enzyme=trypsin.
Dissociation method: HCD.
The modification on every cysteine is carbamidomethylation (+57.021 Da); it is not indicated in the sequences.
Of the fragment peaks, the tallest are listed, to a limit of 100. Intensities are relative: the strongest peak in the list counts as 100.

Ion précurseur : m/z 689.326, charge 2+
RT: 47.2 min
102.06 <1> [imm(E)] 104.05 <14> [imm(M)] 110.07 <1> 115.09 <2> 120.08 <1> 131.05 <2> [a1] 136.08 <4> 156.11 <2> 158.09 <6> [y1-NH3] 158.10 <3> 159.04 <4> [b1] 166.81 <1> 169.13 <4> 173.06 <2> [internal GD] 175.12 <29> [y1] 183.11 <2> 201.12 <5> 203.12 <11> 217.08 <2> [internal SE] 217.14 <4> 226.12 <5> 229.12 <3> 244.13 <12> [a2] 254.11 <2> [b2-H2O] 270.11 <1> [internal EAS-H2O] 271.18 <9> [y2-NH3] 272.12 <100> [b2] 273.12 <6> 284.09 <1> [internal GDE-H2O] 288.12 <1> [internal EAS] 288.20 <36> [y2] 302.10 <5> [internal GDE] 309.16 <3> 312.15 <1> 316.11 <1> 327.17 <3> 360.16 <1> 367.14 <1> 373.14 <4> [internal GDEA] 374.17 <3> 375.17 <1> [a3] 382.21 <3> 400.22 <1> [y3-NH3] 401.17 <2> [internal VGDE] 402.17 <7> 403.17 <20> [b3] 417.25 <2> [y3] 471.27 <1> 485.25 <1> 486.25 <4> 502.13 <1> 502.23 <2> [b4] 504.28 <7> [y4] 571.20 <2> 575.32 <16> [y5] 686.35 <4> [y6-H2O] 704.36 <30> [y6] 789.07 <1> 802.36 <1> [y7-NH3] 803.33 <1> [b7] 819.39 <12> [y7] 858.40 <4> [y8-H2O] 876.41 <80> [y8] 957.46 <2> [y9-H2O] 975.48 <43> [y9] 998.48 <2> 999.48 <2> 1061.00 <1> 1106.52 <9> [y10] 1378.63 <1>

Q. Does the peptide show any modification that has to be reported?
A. Yes, the peptide bears carbamylation on the N-terminus.

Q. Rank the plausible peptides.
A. [Carbamyl]-DLMVGDEASELR 99%

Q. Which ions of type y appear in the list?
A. y1, y2, y3, y4, y5, y6, y7, y8, y9 and y10.

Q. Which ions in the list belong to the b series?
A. b1, b2, b3, b4 and b7.

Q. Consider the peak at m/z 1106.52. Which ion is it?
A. mz=1106.52; ion=y10; description=the last 10 residues (MVGDEASELR), charge 1+